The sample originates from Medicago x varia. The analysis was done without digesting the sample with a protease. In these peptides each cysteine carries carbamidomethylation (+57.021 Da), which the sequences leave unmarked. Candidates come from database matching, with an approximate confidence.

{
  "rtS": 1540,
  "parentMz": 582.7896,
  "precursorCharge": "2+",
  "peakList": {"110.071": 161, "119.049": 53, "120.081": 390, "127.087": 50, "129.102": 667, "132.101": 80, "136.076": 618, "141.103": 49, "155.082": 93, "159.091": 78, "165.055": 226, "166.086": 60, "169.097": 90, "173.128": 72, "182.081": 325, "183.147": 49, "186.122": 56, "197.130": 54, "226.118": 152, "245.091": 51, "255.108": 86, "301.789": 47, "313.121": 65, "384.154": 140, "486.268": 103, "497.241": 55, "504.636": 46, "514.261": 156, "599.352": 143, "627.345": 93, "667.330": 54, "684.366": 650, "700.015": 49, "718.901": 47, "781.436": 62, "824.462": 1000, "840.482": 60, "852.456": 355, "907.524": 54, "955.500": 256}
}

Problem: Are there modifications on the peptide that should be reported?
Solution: No, none.

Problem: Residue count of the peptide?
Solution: Peptide length = 10 residues.

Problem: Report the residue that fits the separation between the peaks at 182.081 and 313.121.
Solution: The gap amounts to 131.040; the matching residue is methionine (M) at residue mass 131.040.

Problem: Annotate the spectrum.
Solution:
y1: 182.081
y2: 313.121
b4: 514.261
b5: 627.345
b6: 684.366
b8: 852.456
b2-NH3: 255.108
a4: 486.268
a5: 599.352
a8: 824.462
internal GPA: 226.118
immonium Y: 136.076

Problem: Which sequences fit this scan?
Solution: DRELIGPAMY, high

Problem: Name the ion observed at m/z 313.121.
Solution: The annotation at m/z 313.121 is y2, which stands for the last 2 residues (MY), charge 1+.